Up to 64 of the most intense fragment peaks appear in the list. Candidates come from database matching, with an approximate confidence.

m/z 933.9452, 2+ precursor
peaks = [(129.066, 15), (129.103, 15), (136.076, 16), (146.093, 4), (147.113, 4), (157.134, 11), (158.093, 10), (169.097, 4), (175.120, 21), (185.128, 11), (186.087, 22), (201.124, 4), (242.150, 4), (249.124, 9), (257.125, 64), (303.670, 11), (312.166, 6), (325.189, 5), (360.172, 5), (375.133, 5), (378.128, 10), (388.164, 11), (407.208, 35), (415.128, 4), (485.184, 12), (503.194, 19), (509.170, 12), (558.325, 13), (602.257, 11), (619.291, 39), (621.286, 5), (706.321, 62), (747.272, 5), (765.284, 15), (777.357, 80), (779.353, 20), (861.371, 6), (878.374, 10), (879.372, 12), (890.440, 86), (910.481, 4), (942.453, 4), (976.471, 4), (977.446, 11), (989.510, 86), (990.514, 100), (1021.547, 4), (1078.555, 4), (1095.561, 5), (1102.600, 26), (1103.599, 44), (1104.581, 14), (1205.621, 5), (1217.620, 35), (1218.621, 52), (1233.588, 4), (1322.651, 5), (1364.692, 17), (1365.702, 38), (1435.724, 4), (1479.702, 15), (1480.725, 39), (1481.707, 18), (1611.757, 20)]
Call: AGQMDFDIVIASPDTMR - 99%
PTMs: none
Precursor mass error: +5.7 ppm
Bond coverage: 13 of 16
Observed mass: 1865.876 Da
Order not shown by the fragments: A1-G2, P13-D14, T15-M16
Peak assignments: 129.07 b2+; 157.13 internal IA-CO; 158.09 y1-NH3+; 175.12 y1+; 185.13 internal IA; 186.09 internal GQ; 257.13 b3+; 360.17 a4+; 375.13 internal QMD; 378.13 internal DFD; 388.16 b4+; 407.21 y3+; 485.18 b5-H2O+; 503.19 b5+; 509.17 internal MDFD; 602.26 y5-NH3+; 619.29 y5+; 706.32 y6+; 747.27 b7-H2O+; 765.28 b7+; 777.36 y7+; 878.37 b8+; 890.44 y8+; 977.45 b9+; 989.51 y9+; 990.51 y9+ isotope; 1102.60 y10+; 1217.62 y11+; 1218.62 y11+ isotope; 1364.69 y12+; 1479.70 y13+

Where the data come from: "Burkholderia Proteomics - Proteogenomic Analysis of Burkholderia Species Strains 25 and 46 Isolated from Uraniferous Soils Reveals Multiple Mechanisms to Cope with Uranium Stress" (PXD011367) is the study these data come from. Sample organism: Burkholderia sp. H5.7(2011). Recorded for this sample: strain: SRS-46; genome: SAMN08567954; material: cells; treatment: untreated (no uranium); dose: 0 µM uranium; time: 1 day; medium: 4 M medium with 0.04% yeast extract. Protease used: trypsin. For these measurements the instrument was Q Exactive.